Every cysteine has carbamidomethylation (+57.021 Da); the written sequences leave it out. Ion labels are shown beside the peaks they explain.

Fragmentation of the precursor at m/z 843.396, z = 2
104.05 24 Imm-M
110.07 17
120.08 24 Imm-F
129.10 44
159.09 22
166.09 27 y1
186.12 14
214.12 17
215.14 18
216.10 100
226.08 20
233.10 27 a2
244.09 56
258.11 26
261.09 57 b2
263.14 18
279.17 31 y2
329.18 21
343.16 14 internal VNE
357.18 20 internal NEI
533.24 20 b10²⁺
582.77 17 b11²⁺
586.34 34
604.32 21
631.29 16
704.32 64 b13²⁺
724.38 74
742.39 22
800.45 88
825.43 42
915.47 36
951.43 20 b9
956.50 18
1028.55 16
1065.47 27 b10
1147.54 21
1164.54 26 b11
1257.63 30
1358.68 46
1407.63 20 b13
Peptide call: METSAKTAMNVNEIF (90%)
PTMs: none
Bonds covered: 6 of 14
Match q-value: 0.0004
Source protein: Ras-related protein Rab-5C (RAB5C, P51148)
Position in protein: 161-175
Observed mass: 1684.777 Da

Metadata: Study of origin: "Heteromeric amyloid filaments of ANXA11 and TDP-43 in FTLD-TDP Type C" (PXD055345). Sample origin: Homo sapiens. The digesting enzyme was chymotrypsin. Peptides were fragmented with HCD and the spectra were recorded on Q Exactive Plus.